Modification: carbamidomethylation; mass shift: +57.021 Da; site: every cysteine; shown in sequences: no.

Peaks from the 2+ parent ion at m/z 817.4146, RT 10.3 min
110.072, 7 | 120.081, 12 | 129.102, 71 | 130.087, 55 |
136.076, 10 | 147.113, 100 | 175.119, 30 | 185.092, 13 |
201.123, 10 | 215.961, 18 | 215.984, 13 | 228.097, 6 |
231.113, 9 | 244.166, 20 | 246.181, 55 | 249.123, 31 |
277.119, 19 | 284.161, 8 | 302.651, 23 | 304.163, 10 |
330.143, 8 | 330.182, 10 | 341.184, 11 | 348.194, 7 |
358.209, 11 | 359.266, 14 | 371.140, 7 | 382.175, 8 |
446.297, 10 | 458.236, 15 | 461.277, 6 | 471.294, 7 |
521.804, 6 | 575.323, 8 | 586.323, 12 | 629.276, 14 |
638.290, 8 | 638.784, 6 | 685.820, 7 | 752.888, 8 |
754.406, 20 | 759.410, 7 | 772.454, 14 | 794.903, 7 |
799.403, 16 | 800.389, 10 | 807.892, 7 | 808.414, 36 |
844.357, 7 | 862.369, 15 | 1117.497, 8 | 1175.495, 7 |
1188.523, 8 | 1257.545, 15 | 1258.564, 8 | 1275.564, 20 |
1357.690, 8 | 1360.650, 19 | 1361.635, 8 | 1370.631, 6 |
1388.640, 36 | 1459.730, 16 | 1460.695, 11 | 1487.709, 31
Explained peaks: {"147.113": "y1", "129.102": "y1-H2O", "130.087": "y1-NH3", "246.181": "y2", "808.414": "p-H2O++", "1388.640": "b13", "1487.709": "b14", "249.123": "a2", "1275.564": "b12", "277.119": "b2", "1360.650": "a13", "1257.545": "b12-H2O", "862.369": "b7", "629.276": "b12-H2O++", "359.266": "y3", "772.454": "y8", "120.081": "imm F", "586.323": "y11++", "201.123": "internal SL", "446.297": "y4", "638.290": "b12++", "1117.497": "b10", "1357.690": "y13", "752.888": "y14++", "330.143": "b3-H2O", "1188.523": "b11", "844.357": "b7-H2O", "685.820": "b13-H2O++", "521.804": "y10++", "1370.631": "b13-H2O"}
Best hit: EFADENRPASASLVK (confident, 99%)
Mods: none
Calculated monoisotopic mass: 1632.8107 Da

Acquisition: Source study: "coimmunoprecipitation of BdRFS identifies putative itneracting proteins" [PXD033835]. Species of origin: Brachypodium distachyon. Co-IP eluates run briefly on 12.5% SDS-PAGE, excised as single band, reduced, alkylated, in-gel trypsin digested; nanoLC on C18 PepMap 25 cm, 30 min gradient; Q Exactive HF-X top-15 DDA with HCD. Recorded for this sample: material: leaf; health: healthy; extract: co-immunoprecipitation eluate, in-gel trypsin digest. Digestion: trypsin. Precursors were fragmented using HCD.